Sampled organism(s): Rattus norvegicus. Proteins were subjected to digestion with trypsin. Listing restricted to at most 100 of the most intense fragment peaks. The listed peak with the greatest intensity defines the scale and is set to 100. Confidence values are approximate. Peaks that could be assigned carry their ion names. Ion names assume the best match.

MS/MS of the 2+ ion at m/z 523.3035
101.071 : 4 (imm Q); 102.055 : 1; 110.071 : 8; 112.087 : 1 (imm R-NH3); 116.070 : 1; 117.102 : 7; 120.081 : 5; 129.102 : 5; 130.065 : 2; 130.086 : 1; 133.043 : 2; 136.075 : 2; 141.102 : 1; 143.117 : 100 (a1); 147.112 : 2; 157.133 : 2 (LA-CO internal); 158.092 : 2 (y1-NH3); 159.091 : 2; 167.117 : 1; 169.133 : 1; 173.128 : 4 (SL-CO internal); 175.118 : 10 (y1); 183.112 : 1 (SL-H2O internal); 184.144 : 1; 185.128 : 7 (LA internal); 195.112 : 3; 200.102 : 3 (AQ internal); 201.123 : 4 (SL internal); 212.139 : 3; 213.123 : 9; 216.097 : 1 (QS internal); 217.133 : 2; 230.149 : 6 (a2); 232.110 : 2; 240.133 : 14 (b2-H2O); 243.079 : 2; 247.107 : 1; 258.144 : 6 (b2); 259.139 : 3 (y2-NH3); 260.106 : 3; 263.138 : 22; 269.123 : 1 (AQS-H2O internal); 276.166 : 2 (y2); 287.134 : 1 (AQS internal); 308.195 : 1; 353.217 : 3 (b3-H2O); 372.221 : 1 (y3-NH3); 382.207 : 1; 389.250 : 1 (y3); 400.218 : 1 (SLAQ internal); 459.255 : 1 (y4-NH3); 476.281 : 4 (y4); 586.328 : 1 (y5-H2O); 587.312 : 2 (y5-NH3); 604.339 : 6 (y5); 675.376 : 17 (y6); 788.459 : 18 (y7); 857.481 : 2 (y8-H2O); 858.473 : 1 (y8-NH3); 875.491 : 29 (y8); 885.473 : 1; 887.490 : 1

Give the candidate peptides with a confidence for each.
[Carbamidomethyl]-ISLAQSLTR, 0.90

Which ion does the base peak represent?
The signal at m/z 143.117 corresponds to a1, namely the first residue (I), charge 1+, minus CO.